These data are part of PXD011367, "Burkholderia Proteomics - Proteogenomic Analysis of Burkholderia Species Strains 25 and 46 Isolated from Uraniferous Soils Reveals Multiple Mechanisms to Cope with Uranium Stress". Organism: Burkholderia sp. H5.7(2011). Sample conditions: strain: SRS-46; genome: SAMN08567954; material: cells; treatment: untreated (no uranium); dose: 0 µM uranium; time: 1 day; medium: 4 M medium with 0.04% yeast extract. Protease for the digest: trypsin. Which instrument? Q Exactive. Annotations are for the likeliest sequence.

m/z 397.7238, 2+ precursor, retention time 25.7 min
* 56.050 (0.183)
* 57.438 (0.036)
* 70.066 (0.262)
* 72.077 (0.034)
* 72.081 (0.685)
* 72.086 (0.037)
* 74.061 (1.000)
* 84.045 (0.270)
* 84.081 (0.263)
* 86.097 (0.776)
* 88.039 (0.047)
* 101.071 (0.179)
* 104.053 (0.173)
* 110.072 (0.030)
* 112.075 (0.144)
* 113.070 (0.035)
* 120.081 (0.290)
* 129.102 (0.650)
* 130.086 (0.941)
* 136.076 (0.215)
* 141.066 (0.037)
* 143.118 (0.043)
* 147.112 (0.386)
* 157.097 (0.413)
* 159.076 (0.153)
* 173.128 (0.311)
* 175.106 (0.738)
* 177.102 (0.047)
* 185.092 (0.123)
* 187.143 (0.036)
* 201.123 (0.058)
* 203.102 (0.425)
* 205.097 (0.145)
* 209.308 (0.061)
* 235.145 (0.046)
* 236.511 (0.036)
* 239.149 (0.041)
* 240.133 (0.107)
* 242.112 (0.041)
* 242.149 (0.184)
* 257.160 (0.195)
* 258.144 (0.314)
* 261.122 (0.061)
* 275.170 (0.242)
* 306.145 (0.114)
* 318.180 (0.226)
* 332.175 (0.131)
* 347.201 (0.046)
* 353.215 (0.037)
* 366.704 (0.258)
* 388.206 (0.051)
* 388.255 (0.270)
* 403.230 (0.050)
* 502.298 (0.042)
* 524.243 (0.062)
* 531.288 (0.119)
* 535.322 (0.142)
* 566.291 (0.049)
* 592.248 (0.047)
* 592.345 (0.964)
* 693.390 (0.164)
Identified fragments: 147.112 [y1+], 275.170 [y2+], 388.255 [y3+], 535.322 [y4+], 592.345 [y5+], 693.390 [y6+], 347.201 [y6++], 203.102 [b2+], 129.102 [y1-H2O+], 130.086 [y1-NH3+], 257.160 [y2-H2O+], 258.144 [y2-NH3+], 185.092 [b2-H2O+], 242.112 [b3-H2O+], 74.061 [a1+], 175.106 [a2+], 141.066 [TG-H2O internal], 159.076 [TG internal], 177.102 [GF-CO internal], 205.097 [GF internal], 242.149 [LQ internal], 306.145 [TGF internal], 318.180 [GFL internal], 84.045 [imm Q-NH3], 84.081 [imm K-NH3], 86.097 [imm L/I], 101.071 [imm Q], 120.081 [imm F]
Peptide candidates: {"TTGFLQK": 0.99}
Molecular formula: C36H59N9O11 | Theoretical neutral mass: 793.4334 Da | Mass error: -0.4 ppm | Explained intensity: 70% | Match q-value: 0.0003 | Order not shown by the fragments: none